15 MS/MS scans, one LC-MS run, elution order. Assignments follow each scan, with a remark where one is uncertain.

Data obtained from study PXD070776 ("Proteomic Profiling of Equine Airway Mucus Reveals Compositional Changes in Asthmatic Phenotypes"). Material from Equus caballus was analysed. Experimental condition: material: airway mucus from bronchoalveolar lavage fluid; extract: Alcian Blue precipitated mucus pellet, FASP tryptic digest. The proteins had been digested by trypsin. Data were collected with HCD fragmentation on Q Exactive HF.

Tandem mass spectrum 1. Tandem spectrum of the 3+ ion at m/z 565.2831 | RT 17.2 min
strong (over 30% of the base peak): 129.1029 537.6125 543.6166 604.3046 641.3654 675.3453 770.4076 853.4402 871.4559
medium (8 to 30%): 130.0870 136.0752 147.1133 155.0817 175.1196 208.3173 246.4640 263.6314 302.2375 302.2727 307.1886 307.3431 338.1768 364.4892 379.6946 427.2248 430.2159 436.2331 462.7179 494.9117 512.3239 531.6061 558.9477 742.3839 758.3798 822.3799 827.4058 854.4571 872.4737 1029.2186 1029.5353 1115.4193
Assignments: y(1) = 147.1133, y(5) = 604.3046, y(6) = 675.3453, y(6)^2 = 338.1768, y(7) = 822.3799, b(4) = 512.3239, b(5) = 641.3654, b(6) = 770.4076, b(7) = 871.4559, b(7)^2 = 436.2331, y(1)-H2O = 129.1029, y(1)-NH3 = 130.0870, y(7)-CH4SO = 758.3798, b(7)-H2O = 853.4402, b(7)-H2O^2 = 427.2248, precursor-CH4SO^3 = 543.6166, precursor-H2O^3 = 558.9477
Ranking:
#1 IRELEETM(ox)AGERDK with an M+1 precursor: 0.99
Elemental formula: C68H117N21O27S
Cleavages seen: 7 of 13
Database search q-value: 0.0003

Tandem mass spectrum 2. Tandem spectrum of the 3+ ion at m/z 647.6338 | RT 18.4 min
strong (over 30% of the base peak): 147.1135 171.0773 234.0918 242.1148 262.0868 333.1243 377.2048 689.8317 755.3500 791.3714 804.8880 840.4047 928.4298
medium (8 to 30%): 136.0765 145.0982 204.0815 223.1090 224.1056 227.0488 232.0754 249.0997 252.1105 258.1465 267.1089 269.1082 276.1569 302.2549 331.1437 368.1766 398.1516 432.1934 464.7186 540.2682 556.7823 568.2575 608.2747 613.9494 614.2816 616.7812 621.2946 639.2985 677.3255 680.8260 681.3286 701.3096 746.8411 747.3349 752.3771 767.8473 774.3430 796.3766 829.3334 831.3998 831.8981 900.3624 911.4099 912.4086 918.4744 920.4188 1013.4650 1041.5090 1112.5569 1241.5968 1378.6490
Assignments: y(1) = 147.1135, y(2) = 276.1569, y(3) = 377.2048, y(4) = 540.2682, y(5) = 677.3255, y(6) = 791.3714, y(7) = 928.4298, y(7)^2 = 464.7186, y(8) = 1041.5090, y(9) = 1112.5569, y(9)^2 = 556.7823, y(10) = 1241.5968, y(10)^2 = 621.2946, y(11) = 1378.6490, y(11)^2 = 689.8317, y(12)^2 = 755.3500, y(13)^2 = 804.8880, y(14)^2 = 840.4047, y(15)^2 = 920.4188, y(15)^3 = 613.9494, b(2) = 262.0868, b(3) = 333.1243, b(4) = 432.1934, b(7) = 829.3334, b(9) = 1013.4650, b(12)^2 = 701.3096, y(2)-H2O = 258.1465, y(6)-NH3 = 774.3430, y(7)-NH3 = 911.4099, y(11)-H2O^2 = 680.8260, y(12)-NH3^2 = 746.8411, y(13)-NH3^2 = 796.3766, y(14)-H2O^2 = 831.3998, y(14)-NH3^2 = 831.8981, a(2) = 234.0918, int C(cam)A-CO = 204.0815, int C(cam)A = 232.0754, int HE-H2O = 249.0997, int HN = 252.1105, int HE = 267.1089, int MH = 269.1082, int C(cam)AV = 331.1437, int VMH = 368.1766, int MHE = 398.1516, imm(Y) = 136.0765, y(15)^3+i = 614.2816, y(11)-H2O^2+i = 681.3286, y(7)-NH3+i = 912.4086
Ranking:
#1 TC(cam)AVMHEALHNHYTEK: 0.99
Elemental formula: C82H125N25O26S2
Mass error: +6.5 ppm
Cleavages seen: 15 of 15
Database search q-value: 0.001

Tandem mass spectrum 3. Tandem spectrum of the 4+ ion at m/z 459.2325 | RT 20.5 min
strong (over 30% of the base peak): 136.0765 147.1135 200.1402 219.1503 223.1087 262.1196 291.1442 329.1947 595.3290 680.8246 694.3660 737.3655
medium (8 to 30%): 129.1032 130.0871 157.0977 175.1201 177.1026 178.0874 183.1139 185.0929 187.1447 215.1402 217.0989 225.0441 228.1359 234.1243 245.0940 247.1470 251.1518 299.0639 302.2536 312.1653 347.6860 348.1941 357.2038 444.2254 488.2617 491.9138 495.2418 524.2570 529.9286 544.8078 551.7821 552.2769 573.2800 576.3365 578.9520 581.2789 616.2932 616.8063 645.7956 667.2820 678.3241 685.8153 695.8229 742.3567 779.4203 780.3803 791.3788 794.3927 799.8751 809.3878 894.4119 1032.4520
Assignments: y(1) = 175.1201, y(3) = 329.1947, y(4) = 444.2254, y(5) = 581.2789, y(5)^2 = 291.1442, y(6) = 694.3660, y(6)^2 = 347.6860, y(7) = 809.3878, y(9)^2 = 551.7821, y(11)^2 = 680.8246, y(12)^2 = 737.3655, y(12)^3 = 491.9138, y(13)^2 = 794.3927, y(13)^3 = 529.9286, y(14)^3 = 578.9520, b(2) = 247.1470, y(3)-NH3 = 312.1653, y(7)-H2O = 791.3788, a(2) = 219.1503, int NL-CO = 200.1402, int NL = 228.1359, int FN-CO = 234.1243, int IH = 251.1518, int FN = 262.1196
Ranking:
#1 VFNLEEHRN(deam)IHDGPR: 0.95
Elemental formula: C79H120N26O25
Mass error: +5.0 ppm
Cleavages seen: 11 of 14
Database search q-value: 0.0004

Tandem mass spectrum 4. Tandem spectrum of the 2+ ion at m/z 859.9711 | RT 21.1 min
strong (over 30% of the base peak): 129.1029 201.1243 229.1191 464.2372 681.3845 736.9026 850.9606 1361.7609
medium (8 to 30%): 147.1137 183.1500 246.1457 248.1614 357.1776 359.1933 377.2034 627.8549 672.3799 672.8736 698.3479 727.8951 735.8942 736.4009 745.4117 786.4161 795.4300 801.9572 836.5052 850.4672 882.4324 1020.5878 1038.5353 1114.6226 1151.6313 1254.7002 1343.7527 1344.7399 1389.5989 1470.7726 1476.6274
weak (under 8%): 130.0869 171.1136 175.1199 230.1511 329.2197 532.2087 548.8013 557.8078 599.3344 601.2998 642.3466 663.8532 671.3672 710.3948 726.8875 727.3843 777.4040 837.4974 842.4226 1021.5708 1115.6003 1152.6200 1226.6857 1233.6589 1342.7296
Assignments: y(1) = 147.1137, y(2) = 248.1614, y(3) = 377.2034, y(4) = 464.2372, y(5) = 601.2998, y(6) = 698.3479, y(8) = 882.4324, y(9) = 1038.5353, y(10) = 1151.6313, y(12) = 1361.7609, y(12)^2 = 681.3845, y(13)^2 = 745.4117, y(14)^2 = 801.9572, b(2) = 229.1191, b(3) = 357.1776, b(7) = 836.5052, b(9) = 1020.5878, b(11) = 1254.7002, b(11)^2 = 627.8549, b(12)^2 = 671.3672, b(13) = 1470.7726, b(13)^2 = 735.8942, b(14)^2 = 786.4161, y(1)-H2O = 129.1029, y(1)-NH3 = 130.0869, y(2)-H2O = 230.1511, y(3)-H2O = 359.1933, y(12)-H2O = 1343.7527, y(12)-NH3 = 1344.7399, y(12)-H2O^2 = 672.3799, y(12)-NH3^2 = 672.8736, y(13)-H2O^2 = 736.4009, y(13)-NH3^2 = 736.9026, b(13)-H2O^2 = 726.8875, b(13)-NH3^2 = 727.3843, b(14)-H2O^2 = 777.4040, a(2) = 201.1243, precursor-H2O^2 = 850.4672, precursor-NH3^2 = 850.9606
Ranking:
#1 DIQPILRPSPHSETK with an M+1 precursor: 0.99
Elemental formula: C75H124N22O24
Cleavages seen: 12 of 14
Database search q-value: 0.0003

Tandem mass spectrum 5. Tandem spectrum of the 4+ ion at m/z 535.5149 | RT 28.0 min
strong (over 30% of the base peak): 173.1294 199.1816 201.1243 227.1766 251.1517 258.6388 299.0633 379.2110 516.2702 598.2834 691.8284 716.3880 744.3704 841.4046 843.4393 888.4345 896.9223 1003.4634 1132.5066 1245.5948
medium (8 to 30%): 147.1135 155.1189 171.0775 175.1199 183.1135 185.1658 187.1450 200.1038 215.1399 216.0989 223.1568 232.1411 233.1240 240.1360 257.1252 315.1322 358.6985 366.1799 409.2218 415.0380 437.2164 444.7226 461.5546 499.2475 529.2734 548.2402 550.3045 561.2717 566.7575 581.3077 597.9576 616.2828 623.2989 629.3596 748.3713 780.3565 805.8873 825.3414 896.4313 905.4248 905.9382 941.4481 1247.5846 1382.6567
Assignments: y(1) = 175.1199, y(2) = 232.1411, y(3) = 379.2110, y(4) = 516.2702, y(4)^2 = 258.6388, y(5) = 629.3596, y(6) = 716.3880, y(6)^2 = 358.6985, y(8) = 888.4345, y(8)^2 = 444.7226, y(9) = 1003.4634, y(10) = 1132.5066, y(10)^2 = 566.7575, y(11) = 1245.5948, y(11)^2 = 623.2989, y(12) = 1382.6567, y(12)^2 = 691.8284, y(12)^3 = 461.5546, y(13)^2 = 748.3713, y(13)^3 = 499.2475, y(14)^2 = 805.8873, y(15)^2 = 841.4046, y(15)^3 = 561.2717, b(2) = 201.1243, y(16)-H2O^2 = 896.4313, y(16)-NH3^2 = 896.9223, b(2)-H2O = 183.1135, b(3)-H2O = 240.1360, a(2) = 173.1294, int AQ = 200.1038, int SGA = 216.0989, int LH-CO = 223.1568, int LH = 251.1517, int GAQ = 257.1252, int QAD = 315.1322, int DLH = 366.1799, int ADLH = 437.2164
Ranking:
#1 LSGAQADLHIEDGDSIHFGR with an M+1 precursor: 0.98
Elemental formula: C91H140N28O32
Cleavages seen: 15 of 19
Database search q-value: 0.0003

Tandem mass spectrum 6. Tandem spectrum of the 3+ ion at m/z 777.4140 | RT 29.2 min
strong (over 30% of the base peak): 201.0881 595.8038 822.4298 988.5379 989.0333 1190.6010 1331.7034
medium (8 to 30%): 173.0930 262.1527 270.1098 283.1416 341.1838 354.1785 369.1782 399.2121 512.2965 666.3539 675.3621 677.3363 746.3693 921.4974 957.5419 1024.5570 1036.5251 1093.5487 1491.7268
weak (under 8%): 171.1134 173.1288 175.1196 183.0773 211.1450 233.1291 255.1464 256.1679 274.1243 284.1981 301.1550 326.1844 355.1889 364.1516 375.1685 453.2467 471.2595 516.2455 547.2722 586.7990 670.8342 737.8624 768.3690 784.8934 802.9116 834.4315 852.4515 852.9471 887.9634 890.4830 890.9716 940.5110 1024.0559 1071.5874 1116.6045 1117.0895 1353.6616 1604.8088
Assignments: y(6) = 675.3621, y(8) = 957.5419, y(9) = 1071.5874, y(11) = 1331.7034, y(11)^2 = 666.3539, y(12) = 1491.7268, y(12)^2 = 746.3693, y(13) = 1604.8088, y(13)^2 = 802.9116, y(14)^2 = 852.4515, y(15)^2 = 887.9634, b(3) = 256.1679, y(8)-NH3 = 940.5110, y(12)-NH3^2 = 737.8624, int AVL = 284.1981, int PYN = 375.1685, y(14)^2+i = 852.9471
Ranking:
#1 GVVGGSVAVLC(cam)PYNPK(cam)EVNSVK: 0.40

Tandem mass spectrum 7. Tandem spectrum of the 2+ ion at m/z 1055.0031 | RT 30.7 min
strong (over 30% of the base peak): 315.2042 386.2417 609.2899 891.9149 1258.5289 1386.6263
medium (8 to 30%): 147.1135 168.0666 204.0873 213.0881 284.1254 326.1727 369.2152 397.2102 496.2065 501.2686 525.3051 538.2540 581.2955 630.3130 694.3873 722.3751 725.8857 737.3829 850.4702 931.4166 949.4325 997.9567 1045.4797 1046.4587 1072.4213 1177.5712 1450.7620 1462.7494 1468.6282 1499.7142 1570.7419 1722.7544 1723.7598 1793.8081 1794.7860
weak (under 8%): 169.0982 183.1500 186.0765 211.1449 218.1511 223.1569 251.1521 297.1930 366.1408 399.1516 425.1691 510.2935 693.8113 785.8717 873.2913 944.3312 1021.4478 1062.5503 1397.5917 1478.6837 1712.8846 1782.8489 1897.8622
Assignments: y(1) = 147.1135, y(2) = 218.1511, y(3) = 315.2042, y(4) = 386.2417, y(5) = 501.2686, y(6) = 630.3130, y(8) = 931.4166, y(11) = 1258.5289, y(12) = 1386.6263, y(12)^2 = 693.8113, y(13) = 1499.7142, y(14) = 1570.7419, y(14)^2 = 785.8717, y(16)^2 = 891.9149, y(17) = 1897.8622, y(17)^2 = 949.4325, y(18)^2 = 997.9567, b(2) = 211.1449, b(3) = 326.1727, b(5) = 538.2540, b(6) = 609.2899, b(7) = 722.3751, b(8) = 850.4702, b(10) = 1062.5503, b(11) = 1177.5712, b(13) = 1478.6837, b(15) = 1722.7544, b(16) = 1793.8081, y(3)-H2O = 297.1930, y(4)-NH3 = 369.2152, a(2) = 183.1500, a(6) = 581.2955, int AP = 169.0982, int PD = 213.0881, int PDA = 284.1254, int PDAI = 397.2102, int DPDA = 399.1516, int PDPD = 425.1691, int PDPDA = 496.2065, int PDAIK = 525.3051, b(15)+i = 1723.7598
Ranking:
#1 IPDPDAIKPDDWDEDAPAK with an M+1 precursor: 0.99
Elemental formula: C93H138N22O34
Cleavages seen: 15 of 18
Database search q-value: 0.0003

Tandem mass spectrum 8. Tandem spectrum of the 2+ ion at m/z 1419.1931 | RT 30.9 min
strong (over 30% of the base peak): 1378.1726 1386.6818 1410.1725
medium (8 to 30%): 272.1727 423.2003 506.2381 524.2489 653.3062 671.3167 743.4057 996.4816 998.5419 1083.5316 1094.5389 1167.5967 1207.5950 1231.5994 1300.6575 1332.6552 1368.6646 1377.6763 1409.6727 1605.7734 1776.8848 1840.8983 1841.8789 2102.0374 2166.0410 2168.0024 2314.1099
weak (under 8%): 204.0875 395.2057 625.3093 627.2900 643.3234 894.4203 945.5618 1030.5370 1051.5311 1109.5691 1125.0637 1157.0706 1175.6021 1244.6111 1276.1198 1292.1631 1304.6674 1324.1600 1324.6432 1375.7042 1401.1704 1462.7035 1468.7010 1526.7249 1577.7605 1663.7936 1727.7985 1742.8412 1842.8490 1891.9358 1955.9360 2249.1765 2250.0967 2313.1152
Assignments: y(2) = 272.1727, y(8) = 894.4203, y(10) = 1094.5389, y(11) = 1231.5994, y(12) = 1368.6646, y(14) = 1526.7249, y(16) = 1727.7985, y(17) = 1840.8983, y(18) = 1955.9360, y(20) = 2166.0410, y(20)^2 = 1083.5316, y(21) = 2313.1152, y(21)^2 = 1157.0706, y(22)^2 = 1207.5950, y(23)^2 = 1276.1198, y(24)^2 = 1332.6552, b(4) = 423.2003, b(5) = 524.2489, b(6) = 671.3167, b(9) = 996.4816, b(10) = 1109.5691, b(14) = 1468.7010, b(15) = 1605.7734, b(16) = 1742.8412, y(10)-CH4SO = 1030.5370, y(11)-CH4SO = 1167.5967, y(12)-CH4SO = 1304.6674, y(13)-CH4SO = 1375.7042, y(17)-CH4SO = 1776.8848, y(20)-CH4SO^2 = 1051.5311, y(21)-CH4SO^2 = 1125.0637, y(24)-CH4SO^2 = 1300.6575, y(24)-NH3^2 = 1324.1600, b(5)-H2O = 506.2381, b(6)-H2O = 653.3062, a(4) = 395.2057, a(6) = 643.3234, precursor-CH4SO^2 = 1386.6818, precursor-H2O^2 = 1409.6727, precursor-NH3^2 = 1410.1725, y(21)+i = 2314.1099
Ranking:
#1 GDIHTFPLDLSNSAHHSLSSMM(ox)AVPR with an M+1 precursor: 0.50
#2 GDIHTFPLDLSNSAHHSLSSM(ox)MAVPR with an M+1 precursor: 0.45

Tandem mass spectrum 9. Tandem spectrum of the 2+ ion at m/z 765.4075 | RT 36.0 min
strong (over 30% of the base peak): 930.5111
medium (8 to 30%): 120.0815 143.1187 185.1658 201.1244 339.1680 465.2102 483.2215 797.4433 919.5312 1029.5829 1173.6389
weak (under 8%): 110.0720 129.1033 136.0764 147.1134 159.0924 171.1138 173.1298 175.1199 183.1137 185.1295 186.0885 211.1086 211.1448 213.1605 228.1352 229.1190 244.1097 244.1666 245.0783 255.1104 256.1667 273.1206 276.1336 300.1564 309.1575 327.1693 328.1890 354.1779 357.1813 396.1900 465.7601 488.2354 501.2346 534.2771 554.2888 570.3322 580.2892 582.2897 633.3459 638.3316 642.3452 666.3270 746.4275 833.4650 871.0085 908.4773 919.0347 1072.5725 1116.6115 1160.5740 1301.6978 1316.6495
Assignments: y(1) = 175.1199, y(4) = 534.2771, y(5) = 633.3459, y(6) = 746.4275, y(7) = 833.4650, y(8) = 930.5111, y(8)^2 = 465.7601, y(9) = 1029.5829, y(10) = 1116.6115, y(11) = 1173.6389, y(12) = 1301.6978, b(2) = 229.1190, b(3) = 357.1813, b(5) = 501.2346, y(12)-H2O^2 = 642.3452, b(2)-H2O = 211.1086, b(3)-H2O = 339.1680, b(4)-H2O = 396.1900, b(5)-H2O = 483.2215, b(6)-H2O = 582.2897, a(2) = 201.1244, int LV-CO = 185.1658, int QG = 186.0885, int LV = 213.1605, int VQ = 228.1352, int QGS-H2O = 255.1104, int QGS = 273.1206, int VEV = 328.1890
Ranking:
#1 EVQGSVPSLVEVMR: 0.99
Elemental formula: C65H112N18O22S
Mass error: +5.6 ppm
Cleavages seen: 10 of 13
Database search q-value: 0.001

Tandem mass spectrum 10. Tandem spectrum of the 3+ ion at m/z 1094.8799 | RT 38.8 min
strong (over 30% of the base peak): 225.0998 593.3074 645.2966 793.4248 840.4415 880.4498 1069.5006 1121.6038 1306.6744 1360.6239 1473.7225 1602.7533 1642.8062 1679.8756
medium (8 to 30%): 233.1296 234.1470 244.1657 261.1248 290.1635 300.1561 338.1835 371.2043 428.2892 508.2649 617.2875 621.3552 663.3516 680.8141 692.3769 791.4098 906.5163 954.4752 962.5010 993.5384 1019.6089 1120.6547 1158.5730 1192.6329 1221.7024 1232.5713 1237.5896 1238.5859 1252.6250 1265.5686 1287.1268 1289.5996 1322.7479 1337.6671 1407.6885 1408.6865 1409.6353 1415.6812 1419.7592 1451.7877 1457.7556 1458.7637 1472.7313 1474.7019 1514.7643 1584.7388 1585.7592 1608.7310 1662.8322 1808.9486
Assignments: y(2) = 234.1470, y(3) = 371.2043, y(4) = 508.2649, y(5) = 621.3552, y(7) = 880.4498, y(8) = 993.5384, y(9) = 1121.6038, y(10) = 1192.6329, y(11) = 1306.6744, y(12) = 1419.7592, y(14) = 1679.8756, y(14)^2 = 840.4415, y(25)^2 = 1472.7313, b(2) = 225.0998, b(3) = 338.1835, b(6) = 663.3516, b(7) = 791.4098, b(8) = 954.4752, b(9) = 1069.5006, b(10) = 1232.5713, b(11) = 1289.5996, b(11)^2 = 645.2966, b(12) = 1360.6239, b(12)^2 = 680.8141, b(13) = 1473.7225, b(14) = 1602.7533, y(14)-NH3 = 1662.8322, y(21)-NH3^2 = 1237.5896, y(24)-NH3^2 = 1415.6812, b(14)-H2O = 1584.7388, int PY-CO = 233.1296, int PY = 261.1248
Ranking:
#1 HSLPDLQYDYGALEPYINAQIMQLHHSK with an M+1 precursor: 0.99
Elemental formula: C148H221N39O44S
Cleavages seen: 21 of 27
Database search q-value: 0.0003

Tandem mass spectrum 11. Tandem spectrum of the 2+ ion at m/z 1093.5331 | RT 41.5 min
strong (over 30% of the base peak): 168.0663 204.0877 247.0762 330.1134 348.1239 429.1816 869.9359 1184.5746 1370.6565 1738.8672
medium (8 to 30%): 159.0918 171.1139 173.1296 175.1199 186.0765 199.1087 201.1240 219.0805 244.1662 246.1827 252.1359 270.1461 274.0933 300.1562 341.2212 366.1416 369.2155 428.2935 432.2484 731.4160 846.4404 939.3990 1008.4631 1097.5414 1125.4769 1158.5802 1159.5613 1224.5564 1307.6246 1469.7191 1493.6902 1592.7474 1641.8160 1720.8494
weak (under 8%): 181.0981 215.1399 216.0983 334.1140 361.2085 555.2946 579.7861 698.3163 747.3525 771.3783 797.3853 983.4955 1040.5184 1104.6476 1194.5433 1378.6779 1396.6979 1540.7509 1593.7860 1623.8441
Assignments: y(2) = 246.1827, y(3) = 361.2085, y(4) = 432.2484, y(6) = 731.4160, y(7) = 846.4404, y(8) = 983.4955, y(9) = 1040.5184, y(10) = 1097.5414, y(11) = 1184.5746, y(12) = 1370.6565, y(13) = 1469.7191, y(14) = 1540.7509, y(15) = 1641.8160, y(16) = 1738.8672, y(16)^2 = 869.9359, b(2) = 247.0762, b(3) = 348.1239, y(16)-H2O = 1720.8494, b(3)-H2O = 330.1134, b(4)-H2O = 429.1816, b(7)-H2O = 698.3163, b(8)-H2O = 797.3853, a(2) = 219.0805, int AV = 171.1139, int TV-CO = 173.1296, int PT-H2O = 181.0981, int PT = 199.1087, int TV = 201.1240, int PTA-H2O = 252.1359, int PTA = 270.1461, int LAD = 300.1562, int VPTA = 369.2155, int PTAVW = 555.2946, imm(W) = 159.0918
Ranking:
#1 DMTVPTAVWSGGHDWLADVK with an M+1 precursor: 0.99
Elemental formula: C98H145N25O30S
Cleavages seen: 16 of 19
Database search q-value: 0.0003

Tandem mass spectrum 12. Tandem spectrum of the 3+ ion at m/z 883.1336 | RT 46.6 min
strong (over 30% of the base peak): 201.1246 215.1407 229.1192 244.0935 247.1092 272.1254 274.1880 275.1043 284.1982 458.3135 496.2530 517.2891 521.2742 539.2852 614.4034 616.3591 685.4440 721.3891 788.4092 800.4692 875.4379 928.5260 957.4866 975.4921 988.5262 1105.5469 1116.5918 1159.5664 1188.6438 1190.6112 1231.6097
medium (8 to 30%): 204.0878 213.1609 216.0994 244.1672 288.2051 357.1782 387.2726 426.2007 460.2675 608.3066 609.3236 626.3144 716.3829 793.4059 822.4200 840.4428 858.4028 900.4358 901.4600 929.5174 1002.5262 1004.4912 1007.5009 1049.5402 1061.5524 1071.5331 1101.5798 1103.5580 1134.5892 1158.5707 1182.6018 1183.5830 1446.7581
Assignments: y(2) = 288.2051, y(3) = 387.2726, y(4) = 458.3135, y(6) = 614.4034, y(7) = 685.4440, y(8) = 800.4692, y(9) = 928.5260, y(11) = 1116.5918, y(12) = 1231.6097, b(3) = 284.1982, y(10)-H2O^2 = 521.2742, int DAG = 244.0935
Ranking:
#1 LGLIFVVNDSEDIDGMQDAGVAVLR with an M+1 precursor: 0.85
#2 LGLIFVVN(deam)DSEDIDGMQDAGVAVLR: 0.05
Elemental formula: C115H188N30O39S
Cleavages seen: 10 of 24
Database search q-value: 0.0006

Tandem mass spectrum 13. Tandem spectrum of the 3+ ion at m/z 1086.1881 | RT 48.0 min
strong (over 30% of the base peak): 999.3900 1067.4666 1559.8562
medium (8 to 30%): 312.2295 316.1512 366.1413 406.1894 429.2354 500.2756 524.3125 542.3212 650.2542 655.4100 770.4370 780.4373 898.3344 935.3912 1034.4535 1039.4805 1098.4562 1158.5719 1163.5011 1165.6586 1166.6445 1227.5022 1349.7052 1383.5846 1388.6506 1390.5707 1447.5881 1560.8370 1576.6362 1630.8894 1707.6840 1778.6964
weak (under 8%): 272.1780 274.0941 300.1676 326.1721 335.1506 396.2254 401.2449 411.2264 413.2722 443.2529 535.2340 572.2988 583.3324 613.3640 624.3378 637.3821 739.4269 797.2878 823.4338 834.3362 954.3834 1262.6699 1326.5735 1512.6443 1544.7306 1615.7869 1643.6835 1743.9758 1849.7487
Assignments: y(2) = 335.1506, y(3) = 406.1894, y(4) = 535.2340, y(5) = 650.2542, y(6) = 797.2878, y(7) = 898.3344, y(8) = 999.3900, y(9) = 1098.4562, y(10) = 1227.5022, y(11) = 1390.5707, y(12) = 1447.5881, y(13) = 1576.6362, y(14) = 1707.6840, y(15) = 1778.6964, y(16) = 1849.7487, b(3) = 312.2295, b(4) = 413.2722, b(5) = 542.3212, b(6) = 655.4100, b(7) = 770.4370, b(11) = 1165.6586, y(8)-CH4SO = 935.3912, y(10)-CH4SO = 1163.5011, y(11)-CH4SO = 1326.5735, y(12)-CH4SO = 1383.5846, y(14)-CH4SO = 1643.6835, b(5)-H2O = 524.3125, b(6)-H2O = 637.3821, int IDP = 326.1721, int PINA = 396.2254, int VITE = 443.2529
Ranking:
#1 VVITEIDPINALQAAMEGYEVTTM(ox)DEAC(cam)R with an M+1 precursor: 0.99
Elemental formula: C137H223N35O50S3
Cleavages seen: 21 of 28
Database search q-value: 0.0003

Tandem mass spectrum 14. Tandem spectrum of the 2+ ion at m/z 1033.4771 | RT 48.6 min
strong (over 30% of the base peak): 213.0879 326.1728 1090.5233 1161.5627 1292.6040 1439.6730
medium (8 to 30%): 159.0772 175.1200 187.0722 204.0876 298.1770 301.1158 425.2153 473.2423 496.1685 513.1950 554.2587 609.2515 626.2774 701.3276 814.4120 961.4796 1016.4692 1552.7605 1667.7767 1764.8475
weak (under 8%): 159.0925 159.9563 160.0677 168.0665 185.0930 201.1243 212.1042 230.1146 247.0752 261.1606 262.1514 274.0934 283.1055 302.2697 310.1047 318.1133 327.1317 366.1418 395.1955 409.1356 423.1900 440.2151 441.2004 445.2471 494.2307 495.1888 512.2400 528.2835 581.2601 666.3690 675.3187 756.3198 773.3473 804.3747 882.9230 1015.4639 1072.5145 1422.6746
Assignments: y(1) = 175.1200, y(2) = 262.1514, y(3) = 425.2153, y(4) = 554.2587, y(5) = 701.3276, y(6) = 814.4120, y(7) = 961.4796, y(8) = 1090.5233, y(9) = 1161.5627, y(10) = 1292.6040, y(11) = 1439.6730, y(12) = 1552.7605, y(13) = 1667.7767, y(14) = 1764.8475, y(14)^2 = 882.9230, b(2) = 187.0722, b(3) = 301.1158, b(5) = 513.1950, b(6) = 626.2774, b(7) = 773.3473, y(8)-H2O = 1072.5145, b(3)-H2O = 283.1055, b(5)-H2O = 495.1888, b(5)-NH3 = 496.1685, b(6)-NH3 = 609.2515, b(7)-NH3 = 756.3198, a(2) = 159.0772, int PD-CO = 185.0930, int NP = 212.1042, int PD = 213.0879, int IF = 261.1606, int PDI = 326.1728, int NPD = 327.1317, int NPDI = 440.2151, int PDIF = 473.2423, int PDIFMA = 675.3187
Ranking:
#1 DANPDIFMAEFLFEYSR with an M+1 precursor: 0.99
Elemental formula: C95H133N21O29S
Cleavages seen: 15 of 16
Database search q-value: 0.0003

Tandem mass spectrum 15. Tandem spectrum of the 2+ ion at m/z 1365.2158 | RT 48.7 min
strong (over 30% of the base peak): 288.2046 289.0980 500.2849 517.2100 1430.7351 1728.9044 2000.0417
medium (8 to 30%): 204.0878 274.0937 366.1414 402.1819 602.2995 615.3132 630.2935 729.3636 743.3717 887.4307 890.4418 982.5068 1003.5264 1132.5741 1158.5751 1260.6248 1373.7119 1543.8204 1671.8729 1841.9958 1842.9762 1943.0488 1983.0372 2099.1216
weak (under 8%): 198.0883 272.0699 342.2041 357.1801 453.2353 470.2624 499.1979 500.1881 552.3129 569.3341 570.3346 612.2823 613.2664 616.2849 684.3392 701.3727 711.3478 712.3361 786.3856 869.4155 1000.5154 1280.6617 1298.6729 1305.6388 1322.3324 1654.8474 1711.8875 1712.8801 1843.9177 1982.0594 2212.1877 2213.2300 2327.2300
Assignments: y(2) = 288.2046, y(4) = 500.2849, y(5) = 615.3132, y(6) = 743.3717, y(7) = 890.4418, y(8) = 1003.5264, y(9) = 1132.5741, y(10) = 1260.6248, y(11) = 1373.7119, y(12) = 1430.7351, y(13) = 1543.8204, y(14) = 1671.8729, y(15) = 1728.9044, y(16) = 1841.9958, y(17) = 1943.0488, y(18) = 2000.0417, y(19) = 2099.1216, y(21) = 2327.2300, b(2) = 289.0980, b(3) = 402.1819, b(4) = 517.2100, b(5) = 630.2935, b(6) = 729.3636, b(7) = 786.3856, b(8) = 887.4307, b(9) = 1000.5154, b(12) = 1298.6729, y(14)-NH3 = 1654.8474, y(15)-NH3 = 1711.8875, y(18)-H2O = 1982.0594, y(18)-NH3 = 1983.0372, b(2)-NH3 = 272.0699, b(4)-H2O = 499.1979, b(4)-NH3 = 500.1881, b(5)-H2O = 612.2823, b(5)-NH3 = 613.2664, b(6)-H2O = 711.3478, b(6)-NH3 = 712.3361, b(8)-H2O = 869.4155, b(9)-H2O = 982.5068, b(12)-H2O = 1280.6617, a(5) = 602.2995, a(6) = 701.3727, int LDL = 342.2041, int QLD = 357.1801, int QLDL = 470.2624, y(15)-NH3+i = 1712.8801
Ranking:
#1 C(cam)QLDLVGTLGQLGLQELFQDPDLR with an M+1 precursor: 0.99
Elemental formula: C119H194N32O39S
Cleavages seen: 20 of 23
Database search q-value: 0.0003